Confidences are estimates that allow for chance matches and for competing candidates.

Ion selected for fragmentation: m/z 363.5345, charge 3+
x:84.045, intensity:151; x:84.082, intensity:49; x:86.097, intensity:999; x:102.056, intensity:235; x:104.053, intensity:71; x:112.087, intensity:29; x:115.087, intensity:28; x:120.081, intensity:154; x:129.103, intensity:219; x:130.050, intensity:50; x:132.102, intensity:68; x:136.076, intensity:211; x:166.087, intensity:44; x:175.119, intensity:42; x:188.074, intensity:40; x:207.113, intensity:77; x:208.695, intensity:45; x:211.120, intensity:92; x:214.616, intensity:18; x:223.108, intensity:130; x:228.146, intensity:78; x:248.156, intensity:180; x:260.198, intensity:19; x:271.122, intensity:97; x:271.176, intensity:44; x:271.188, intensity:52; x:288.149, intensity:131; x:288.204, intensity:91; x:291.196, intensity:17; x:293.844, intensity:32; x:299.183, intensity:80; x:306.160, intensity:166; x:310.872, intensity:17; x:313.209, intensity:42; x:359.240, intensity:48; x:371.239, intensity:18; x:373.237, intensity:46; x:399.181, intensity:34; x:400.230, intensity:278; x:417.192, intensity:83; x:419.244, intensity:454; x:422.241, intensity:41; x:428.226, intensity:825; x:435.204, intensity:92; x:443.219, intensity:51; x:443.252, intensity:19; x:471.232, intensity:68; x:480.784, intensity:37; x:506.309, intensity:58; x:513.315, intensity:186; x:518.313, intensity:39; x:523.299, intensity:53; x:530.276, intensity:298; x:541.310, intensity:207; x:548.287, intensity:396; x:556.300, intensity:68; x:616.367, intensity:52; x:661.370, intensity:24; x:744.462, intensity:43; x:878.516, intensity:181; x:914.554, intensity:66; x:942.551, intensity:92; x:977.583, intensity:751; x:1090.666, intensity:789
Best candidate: ARAELEMRL
Probability correct: 99%
Precursor mass error: +0.8 ppm | Intensity explained: 54% | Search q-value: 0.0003 | Species: Homo sapiens | Observed mass: 1087.582 Da | Stretches of unproven order: A1-R2
Ion assignments: 84.045 -> imm E-H2O, 86.097 -> imm L/I, 102.056 -> imm E, 104.053 -> imm M, 112.087 -> imm R-NH3, 132.102 -> y(1)+, 211.120 -> b(2)-NH3+, 214.616 -> b(4)++, 228.146 -> b(2)+, 271.176 -> y(2)-NH3+, 271.188 -> a(3)+, 288.149 -> MR internal, 288.204 -> y(2)+, 299.183 -> b(3)+, 399.181 -> EMR-H2O internal, 400.230 -> a(4)+, 417.192 -> EMR internal, 419.244 -> y(3)+, 428.226 -> b(4)+, 513.315 -> a(5)+, 523.299 -> b(5)-H2O+, 530.276 -> y(4)-H2O+, 541.310 -> b(5)+, 548.287 -> y(4)+, 661.370 -> y(5)+

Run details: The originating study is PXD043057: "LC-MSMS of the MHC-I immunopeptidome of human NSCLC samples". Sample species: Homo sapiens. Data were acquired on peptides that had not been treated with a protease. The experiment used orbitrap as its mass spectrometer.